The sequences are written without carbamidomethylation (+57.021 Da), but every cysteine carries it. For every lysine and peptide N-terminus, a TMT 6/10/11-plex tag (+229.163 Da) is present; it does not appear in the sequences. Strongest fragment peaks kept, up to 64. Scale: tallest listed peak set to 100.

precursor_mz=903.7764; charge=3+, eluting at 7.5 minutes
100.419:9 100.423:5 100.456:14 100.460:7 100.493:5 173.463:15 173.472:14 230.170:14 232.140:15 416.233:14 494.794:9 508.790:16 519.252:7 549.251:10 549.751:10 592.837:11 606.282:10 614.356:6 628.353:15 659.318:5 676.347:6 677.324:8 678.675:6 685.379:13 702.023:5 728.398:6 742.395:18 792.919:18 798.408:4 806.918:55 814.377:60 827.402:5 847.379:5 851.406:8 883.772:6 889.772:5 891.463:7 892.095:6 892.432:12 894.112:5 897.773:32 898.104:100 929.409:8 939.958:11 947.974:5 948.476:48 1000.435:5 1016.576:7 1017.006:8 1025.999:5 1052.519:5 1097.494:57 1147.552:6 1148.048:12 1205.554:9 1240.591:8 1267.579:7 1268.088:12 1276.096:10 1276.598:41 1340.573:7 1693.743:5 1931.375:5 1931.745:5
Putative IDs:
1. ADENKPAANNEPADHASASEGR: high
Modifications: only the fixed ones
Theoretical neutral mass: 2708.3156 Da
Mass error: -3.0 ppm
Backbone bonds with an ion: 15 of 21
Protein's organism: Chaetomium thermophilum
Measured neutral mass: 2708.307 Da
Order not fixed by the main ion series: A1-D2, E3-N4, P6-A7, A18-E20, G21-R22
What each peak is: cleaved tag at 230.17, y(2) at 232.14, b(2) at 416.23, b(5) 2+ at 508.79, y(5) at 519.25, y(11) 2+ at 549.25, y(11) 2+ isotope at 549.75, b(7) 2+ at 592.84, y(6) at 606.28, b(8) 2+ at 628.35, b(4) at 659.32, y(7) at 677.32, b(9) 2+ at 685.38, b(10) 2+ at 742.40, b(11)-NH3 2+ at 798.41, b(11) 2+ at 806.92, y(8) at 814.38, y(17) 2+ at 847.38, precursor-H2O 3+ at 897.77, precursor-NH3 3+ at 898.10, y(9) at 929.41, b(14)-NH3 2+ at 939.96, b(14) 2+ at 948.48, y(10) at 1000.44, b(5) at 1016.58, b(15) 2+ at 1017.01, y(18) 2+ at 1026.00, b(16) 2+ at 1052.52, y(11) at 1097.49, y(20) 2+ at 1147.55, y(20) 2+ isotope at 1148.05, y(13) at 1340.57, y(17) at 1693.74

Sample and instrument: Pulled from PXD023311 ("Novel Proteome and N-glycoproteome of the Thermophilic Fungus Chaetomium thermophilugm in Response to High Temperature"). The specimen is from Thermochaetoides thermophila. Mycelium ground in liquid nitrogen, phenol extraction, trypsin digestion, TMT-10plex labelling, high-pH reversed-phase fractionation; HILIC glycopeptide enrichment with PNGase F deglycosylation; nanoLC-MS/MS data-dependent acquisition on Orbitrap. Conditions of this sample: strain: CGMCC 3.17990; material: mycelium; medium: CCM medium; time: 3 days growth; temperature: 30, 50 and 55 °C mixed in one TMT set; fraction: 5. Enzymatic digestion was performed using trypsin. MS2 spectra: HCD, acquired on Q Exactive Plus.